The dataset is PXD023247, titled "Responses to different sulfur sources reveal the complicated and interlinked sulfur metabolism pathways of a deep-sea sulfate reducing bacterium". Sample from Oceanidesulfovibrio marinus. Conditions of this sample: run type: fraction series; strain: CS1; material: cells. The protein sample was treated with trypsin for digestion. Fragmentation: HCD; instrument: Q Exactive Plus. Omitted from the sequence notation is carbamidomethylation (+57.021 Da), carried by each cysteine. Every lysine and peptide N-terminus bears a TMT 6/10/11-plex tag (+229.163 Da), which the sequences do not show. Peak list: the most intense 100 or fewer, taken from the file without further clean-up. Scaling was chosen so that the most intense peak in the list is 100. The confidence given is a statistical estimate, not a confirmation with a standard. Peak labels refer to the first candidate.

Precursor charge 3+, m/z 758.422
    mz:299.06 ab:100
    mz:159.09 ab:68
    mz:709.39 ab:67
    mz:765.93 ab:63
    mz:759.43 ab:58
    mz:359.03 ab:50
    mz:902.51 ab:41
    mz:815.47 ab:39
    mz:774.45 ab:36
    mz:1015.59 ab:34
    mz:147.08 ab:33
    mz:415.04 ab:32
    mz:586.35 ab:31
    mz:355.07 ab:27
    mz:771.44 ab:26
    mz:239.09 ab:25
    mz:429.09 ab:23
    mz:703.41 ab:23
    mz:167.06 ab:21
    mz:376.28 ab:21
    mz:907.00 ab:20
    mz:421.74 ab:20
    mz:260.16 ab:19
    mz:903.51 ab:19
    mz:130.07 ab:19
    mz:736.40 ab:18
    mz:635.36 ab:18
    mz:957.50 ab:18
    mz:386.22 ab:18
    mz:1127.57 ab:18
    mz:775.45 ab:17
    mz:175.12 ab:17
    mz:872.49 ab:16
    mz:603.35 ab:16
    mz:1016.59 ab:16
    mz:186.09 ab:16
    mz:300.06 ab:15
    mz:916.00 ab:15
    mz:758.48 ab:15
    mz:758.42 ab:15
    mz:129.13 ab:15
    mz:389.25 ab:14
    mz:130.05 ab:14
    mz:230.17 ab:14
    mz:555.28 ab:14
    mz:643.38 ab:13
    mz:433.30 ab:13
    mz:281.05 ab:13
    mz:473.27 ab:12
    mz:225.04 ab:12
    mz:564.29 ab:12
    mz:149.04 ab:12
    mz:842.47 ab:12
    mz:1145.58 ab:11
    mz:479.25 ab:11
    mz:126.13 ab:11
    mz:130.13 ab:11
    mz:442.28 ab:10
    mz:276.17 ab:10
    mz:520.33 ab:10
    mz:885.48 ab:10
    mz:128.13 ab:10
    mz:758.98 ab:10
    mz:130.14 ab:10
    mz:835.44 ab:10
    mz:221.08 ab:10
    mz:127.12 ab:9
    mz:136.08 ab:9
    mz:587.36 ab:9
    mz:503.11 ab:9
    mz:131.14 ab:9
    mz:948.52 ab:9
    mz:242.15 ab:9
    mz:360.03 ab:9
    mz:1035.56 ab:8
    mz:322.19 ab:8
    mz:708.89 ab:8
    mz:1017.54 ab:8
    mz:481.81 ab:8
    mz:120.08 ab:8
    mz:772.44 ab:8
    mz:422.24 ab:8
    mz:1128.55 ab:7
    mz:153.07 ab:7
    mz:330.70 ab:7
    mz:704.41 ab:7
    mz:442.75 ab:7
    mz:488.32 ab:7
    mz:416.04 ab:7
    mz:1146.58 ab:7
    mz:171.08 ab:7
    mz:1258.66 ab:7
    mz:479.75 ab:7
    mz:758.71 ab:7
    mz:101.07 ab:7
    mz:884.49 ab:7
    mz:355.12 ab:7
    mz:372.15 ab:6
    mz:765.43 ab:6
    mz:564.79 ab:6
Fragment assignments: 175.12: y1 +R; 276.17: y2 +T; 389.25: y3 +L; 488.32: y4 +V; 703.41: y6 +NT; 774.45: y7 +A; 902.51: y8 +Q; 1015.59: y9 +L; 473.27: b2 +GW; 586.35: b3 +L; 643.38: b4 +G; 771.44: b5 +Q; 842.47: b6 +A; 957.50: b7 +D; 1145.58: b9 +ST; 1258.66: b10 +L; 884.49: y8-H2O; 885.48: y8-NH3; 442.75: y8-H2O(2+); 835.44: y16-H2O(2+); 1127.57: b9-H2O; 1128.55: b9-NH3; 758.42: prec(3+); 372.15: internal-GQAD; 101.07: imm Q; 159.09: imm W; 230.17: whole tag; 126.13: tag reporter; 127.12: tag reporter; 128.13: tag reporter; 129.13: tag reporter; 130.13: tag reporter; 130.14: tag reporter; 131.14: tag reporter; 587.36: b3 isotope; 704.41: y6 isotope; 772.44: b5 isotope; 775.45: y7 isotope; 903.51: y8 isotope; 1016.59: y9 isotope; 1146.58: b9 isotope
Possible peptides:
1. GWLGQADSTLLQANTVLTR (confidence 99%)
Backbone bonds with an ion: 15 of 18
Protein: Flagellar hook-associated protein 3 (flgL, A0ABX6NL50)
Location: 71-89
Taxon: Oceanidesulfovibrio marinus
Neutral mass: 2272.244 Da
Residues the ladder does not order: G1-W2, S8-T9, N14-T15